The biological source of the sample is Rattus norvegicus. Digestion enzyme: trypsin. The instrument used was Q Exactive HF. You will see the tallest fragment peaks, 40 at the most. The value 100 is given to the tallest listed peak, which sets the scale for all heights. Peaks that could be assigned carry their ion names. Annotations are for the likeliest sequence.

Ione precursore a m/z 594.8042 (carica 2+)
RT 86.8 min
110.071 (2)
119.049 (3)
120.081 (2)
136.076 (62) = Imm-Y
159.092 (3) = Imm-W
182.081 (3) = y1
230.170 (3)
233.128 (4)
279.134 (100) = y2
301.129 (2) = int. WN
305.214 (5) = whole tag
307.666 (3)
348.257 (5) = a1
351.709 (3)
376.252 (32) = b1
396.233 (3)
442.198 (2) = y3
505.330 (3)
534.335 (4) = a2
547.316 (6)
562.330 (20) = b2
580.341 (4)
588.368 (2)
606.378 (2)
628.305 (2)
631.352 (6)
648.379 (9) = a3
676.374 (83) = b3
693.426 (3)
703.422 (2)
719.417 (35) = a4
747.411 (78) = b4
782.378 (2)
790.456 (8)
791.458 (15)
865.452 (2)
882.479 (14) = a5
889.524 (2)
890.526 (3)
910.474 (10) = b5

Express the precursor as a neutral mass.
1187.594 Da, calculated as (m/z − 1.00728) × 2.

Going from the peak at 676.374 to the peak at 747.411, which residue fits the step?
It works out to 71.037, which fits alanine (A) (residue mass 71.037).

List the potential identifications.
[TMTpro]-AWNAYPY
How sure: 98%

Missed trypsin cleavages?
No missed cleavages.